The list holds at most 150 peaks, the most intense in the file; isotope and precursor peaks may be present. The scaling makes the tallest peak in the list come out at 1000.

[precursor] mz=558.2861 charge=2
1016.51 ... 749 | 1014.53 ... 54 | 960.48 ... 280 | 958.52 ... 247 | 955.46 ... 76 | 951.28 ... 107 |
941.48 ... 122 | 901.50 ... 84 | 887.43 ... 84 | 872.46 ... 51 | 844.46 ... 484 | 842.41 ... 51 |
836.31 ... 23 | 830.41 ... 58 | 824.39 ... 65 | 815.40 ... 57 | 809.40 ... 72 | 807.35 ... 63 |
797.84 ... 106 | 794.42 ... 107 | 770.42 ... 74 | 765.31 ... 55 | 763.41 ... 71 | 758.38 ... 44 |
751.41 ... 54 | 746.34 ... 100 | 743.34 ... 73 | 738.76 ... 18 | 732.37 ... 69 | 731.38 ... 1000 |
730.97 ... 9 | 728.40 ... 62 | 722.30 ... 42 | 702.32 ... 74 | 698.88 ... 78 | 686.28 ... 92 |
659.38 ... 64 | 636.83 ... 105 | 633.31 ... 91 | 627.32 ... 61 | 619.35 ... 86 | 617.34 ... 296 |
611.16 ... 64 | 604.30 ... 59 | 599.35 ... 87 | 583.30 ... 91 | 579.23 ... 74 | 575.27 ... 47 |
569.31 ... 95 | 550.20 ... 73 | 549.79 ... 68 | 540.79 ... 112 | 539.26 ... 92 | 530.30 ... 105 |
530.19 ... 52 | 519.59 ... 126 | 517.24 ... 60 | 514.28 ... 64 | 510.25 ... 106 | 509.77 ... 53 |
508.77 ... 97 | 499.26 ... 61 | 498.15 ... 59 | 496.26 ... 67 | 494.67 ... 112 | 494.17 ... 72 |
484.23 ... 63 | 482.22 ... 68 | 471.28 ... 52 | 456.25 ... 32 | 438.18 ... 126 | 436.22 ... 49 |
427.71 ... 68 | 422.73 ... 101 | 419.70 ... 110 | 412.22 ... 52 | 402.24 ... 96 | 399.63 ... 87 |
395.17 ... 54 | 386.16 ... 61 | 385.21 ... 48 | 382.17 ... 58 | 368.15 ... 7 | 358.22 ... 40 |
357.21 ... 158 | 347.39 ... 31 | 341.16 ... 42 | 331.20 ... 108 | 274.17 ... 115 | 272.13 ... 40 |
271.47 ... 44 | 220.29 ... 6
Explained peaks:
357.21 a4
358.22 a4 13C
385.21 b4
402.24 y4
422.73 y8++
482.22 b5-NH3
499.26 b5
530.30 y5
549.79 prec-NH3++
617.34 y6
731.38 y7
824.39 b9-H2O
842.41 b9
844.46 y8
941.48 b10
1016.51 y10
Ranking:
1. VGDINSQAGVR: 99%
Modified residues: none | Monoisotopic mass: 1114.5731 Da | Backbone bonds with an ion: 8 of 10 | Observed mass: 1114.558 Da

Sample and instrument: Peptides were produced with trypsin as the protease. Acquisition was done on timsTOF Pro.